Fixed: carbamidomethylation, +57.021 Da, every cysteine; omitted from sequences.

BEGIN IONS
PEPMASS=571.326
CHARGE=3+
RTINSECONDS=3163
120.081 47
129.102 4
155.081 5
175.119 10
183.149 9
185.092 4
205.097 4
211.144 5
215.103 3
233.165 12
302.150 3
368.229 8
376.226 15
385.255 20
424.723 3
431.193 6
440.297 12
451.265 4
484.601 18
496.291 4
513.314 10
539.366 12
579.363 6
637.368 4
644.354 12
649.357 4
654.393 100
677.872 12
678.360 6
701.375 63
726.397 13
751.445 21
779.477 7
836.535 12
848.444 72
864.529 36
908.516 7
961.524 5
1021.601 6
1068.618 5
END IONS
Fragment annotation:
- y1, 175.12
- y3, 385.26
- y4, 513.31
- y5, 644.35
- y6, 701.38
- y7, 848.44
- y7(2+), 424.72
- y8, 961.52
- b4, 440.30
- b5, 539.37
- b6, 654.39
- b7, 751.45
- b7(2+), 376.23
- b8, 864.53
- b10, 1068.62
- y3-NH3, 368.23
- y4-NH3, 496.29
- b6-NH3, 637.37
- a8, 836.54
- internal PL-CO, 183.15
- internal FG, 205.10
- internal PL, 211.14
- internal VD, 215.10
- Imm-F, 120.08
Sequences that fit: {"RLAVVDPLFGMQPIR": 0.99}
Mods: none; Formula: C78H130N22O19S; Share of listed intensity explained: 81%; Organism: Homo sapiens; Neutral mass: 1710.956 Da; Order taken from the database: R1-V4, P13-I14

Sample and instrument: Origin (species): Homo sapiens. Spectra were acquired by HCD fragmentation.